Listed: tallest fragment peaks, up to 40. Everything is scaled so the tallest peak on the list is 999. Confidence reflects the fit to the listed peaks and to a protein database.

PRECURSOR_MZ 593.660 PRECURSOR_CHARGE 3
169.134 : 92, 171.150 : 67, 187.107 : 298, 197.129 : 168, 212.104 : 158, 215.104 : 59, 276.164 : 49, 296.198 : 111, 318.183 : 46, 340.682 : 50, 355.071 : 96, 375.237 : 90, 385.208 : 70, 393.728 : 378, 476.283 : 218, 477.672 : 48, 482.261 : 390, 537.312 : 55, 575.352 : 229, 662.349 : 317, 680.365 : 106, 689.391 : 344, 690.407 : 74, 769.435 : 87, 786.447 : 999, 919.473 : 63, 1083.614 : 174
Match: DVPVVADPTVPNVTVTR
ID confidence: firm
Other possibilities: none close
Monoisotopic mass: 1777.9574 Da
Explained intensity: 79%
Bonds covered: 8 of 16
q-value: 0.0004
Protein: Rho GDP-dissociation inhibitor 2 (Arhgdib, Q61599)
Protein positions: 54-70
Precursor neutral mass: 1777.958 Da
Cleavage: one end was not made by the enzyme
Stretches of unproven order: D1-V2, P3-D7, P8-V10, T16-R17
Assigned peaks: 169.134 -> internal-VP-CO; 187.107 -> a2; 197.129 -> internal-VP; 212.104 -> internal-PN; 215.104 -> b2; 276.164 -> y2; 296.198 -> internal-VPV; 375.237 -> y3; 385.208 -> y7-NH3^2+; 393.728 -> y7^2+; 476.283 -> y4; 482.261 -> internal-PVVAD; 575.352 -> y5; 689.391 -> y6; 786.447 -> y7; 1083.614 -> y10

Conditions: This one is from Mus musculus. Protein digestion was performed with trypsin. MS/MS on Orbitrap Exploris 480, fragmentation by HCD.